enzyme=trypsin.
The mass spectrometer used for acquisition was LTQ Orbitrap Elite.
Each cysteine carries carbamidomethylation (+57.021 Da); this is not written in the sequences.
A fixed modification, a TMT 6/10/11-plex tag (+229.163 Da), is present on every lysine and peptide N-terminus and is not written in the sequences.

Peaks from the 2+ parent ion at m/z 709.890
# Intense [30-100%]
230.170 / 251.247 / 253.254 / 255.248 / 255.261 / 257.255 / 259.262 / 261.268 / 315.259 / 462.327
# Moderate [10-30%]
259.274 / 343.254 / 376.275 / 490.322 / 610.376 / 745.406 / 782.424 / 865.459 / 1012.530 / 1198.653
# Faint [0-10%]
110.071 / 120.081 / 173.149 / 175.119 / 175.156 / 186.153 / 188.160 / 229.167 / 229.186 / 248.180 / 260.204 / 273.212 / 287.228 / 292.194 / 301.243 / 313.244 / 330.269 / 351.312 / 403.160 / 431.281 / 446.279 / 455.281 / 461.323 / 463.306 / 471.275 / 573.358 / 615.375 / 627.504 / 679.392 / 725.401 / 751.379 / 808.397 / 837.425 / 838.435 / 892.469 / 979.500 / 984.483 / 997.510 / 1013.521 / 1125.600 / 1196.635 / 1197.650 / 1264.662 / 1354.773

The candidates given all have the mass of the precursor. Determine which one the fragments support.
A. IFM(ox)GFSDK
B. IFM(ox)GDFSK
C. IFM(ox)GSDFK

Option B: IFM(ox)GDFSK. Per candidate, the matched b and y ions number 5 for A, 7 for B and 5 for C.

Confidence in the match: 99%
Marked peaks:
120.081  Imm-F
230.170  tag ion
315.259  a1
343.254  b1
376.275  y1
446.279  y2-NH3
462.327  a2
463.306  y2
490.322  b2
573.358  b3-CH4SO
610.376  y3
725.401  y4
745.406  b5-CH4SO
782.424  y5
865.459  y6-CH4SO
1012.530  y7-CH4SO